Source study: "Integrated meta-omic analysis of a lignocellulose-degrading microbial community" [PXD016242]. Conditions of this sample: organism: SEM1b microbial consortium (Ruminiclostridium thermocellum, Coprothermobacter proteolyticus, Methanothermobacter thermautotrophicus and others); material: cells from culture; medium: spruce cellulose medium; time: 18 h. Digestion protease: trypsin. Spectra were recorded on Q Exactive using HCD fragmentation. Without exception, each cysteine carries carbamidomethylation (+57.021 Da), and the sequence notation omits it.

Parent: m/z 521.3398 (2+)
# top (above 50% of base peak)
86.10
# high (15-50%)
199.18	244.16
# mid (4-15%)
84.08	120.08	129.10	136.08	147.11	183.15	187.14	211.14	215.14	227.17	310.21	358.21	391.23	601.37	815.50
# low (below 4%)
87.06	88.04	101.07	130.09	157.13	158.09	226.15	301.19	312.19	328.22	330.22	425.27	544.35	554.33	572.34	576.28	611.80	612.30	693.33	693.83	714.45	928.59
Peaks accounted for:
  147.11 y1
  244.16 y2
  391.23 y3
  601.37 y5
  301.19 y5++
  714.45 y6
  815.50 y7
  928.59 y8
  227.17 b2
  328.22 b3
  129.10 y1-H2O
  130.09 y1-NH3
  226.15 y2-H2O
  310.21 b3-H2O
  199.18 a2
  183.15 int. LP-CO
  187.14 int. IT-CO
  211.14 int. LP
  215.14 int. IT
  312.19 int. TLP
  358.21 int. PLF
  425.27 int. ITLP
  84.08 imm K-NH3
  86.10 imm L/I
  120.08 imm F
Suggested sequence: IITLPLFPK, 99%
Modifications: none
Precursor mass error: +1.6 ppm
Backbone bonds with an ion: 7 of 8
From protein: UDP-4-keto-6-deoxy-N-acetylglucosamine 4-aminotransferase (Cthe_2221, A3DHJ4)
Residues: 359-367
Neutral mass: 1040.665 Da